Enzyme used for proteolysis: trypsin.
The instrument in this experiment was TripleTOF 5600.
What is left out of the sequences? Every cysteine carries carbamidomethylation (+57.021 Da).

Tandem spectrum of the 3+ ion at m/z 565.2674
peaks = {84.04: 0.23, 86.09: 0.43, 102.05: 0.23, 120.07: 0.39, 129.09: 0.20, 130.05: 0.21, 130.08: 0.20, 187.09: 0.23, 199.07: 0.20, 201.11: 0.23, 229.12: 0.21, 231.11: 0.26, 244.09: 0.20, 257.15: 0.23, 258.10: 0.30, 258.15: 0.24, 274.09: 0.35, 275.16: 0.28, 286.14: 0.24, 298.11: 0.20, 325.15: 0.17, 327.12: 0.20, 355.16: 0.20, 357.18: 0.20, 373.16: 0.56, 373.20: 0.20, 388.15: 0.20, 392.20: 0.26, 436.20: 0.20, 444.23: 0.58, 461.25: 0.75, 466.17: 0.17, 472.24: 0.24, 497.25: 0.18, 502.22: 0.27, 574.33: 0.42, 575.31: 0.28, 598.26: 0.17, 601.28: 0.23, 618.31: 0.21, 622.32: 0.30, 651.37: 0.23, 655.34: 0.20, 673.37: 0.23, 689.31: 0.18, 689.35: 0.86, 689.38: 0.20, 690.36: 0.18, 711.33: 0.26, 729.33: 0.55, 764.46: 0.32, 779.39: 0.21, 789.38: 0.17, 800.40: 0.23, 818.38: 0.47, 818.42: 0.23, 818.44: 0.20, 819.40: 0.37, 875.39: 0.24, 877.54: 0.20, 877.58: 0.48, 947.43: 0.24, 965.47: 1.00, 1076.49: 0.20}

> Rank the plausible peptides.
1. VSEGVEQFEDIWQK, 0.98

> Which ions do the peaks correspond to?
965.47 [y(7)]; 689.35 [y(5)]; 461.25 [y(3)]; 729.33 [b(7)]; 574.33 [y(4)]; 711.33 [b(7)-H2O]; 472.24 [b(5)]; 286.14 [internal EGV]; 601.28 [b(6)]; 800.40 [y(6)-H2O]; 818.42 [y(6)]; 1076.49 [y(8)-NH3]; 130.08 [y(1)-NH3]; 355.16 [b(4)-H2O]; 357.18 [internal VEQ]

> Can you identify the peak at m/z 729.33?
What appears at m/z 729.33 is b(7), namely the first 7 residues (VSEGVEQ), charge 1+.

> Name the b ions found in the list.
b5, b6 and b7.

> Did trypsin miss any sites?
Zero.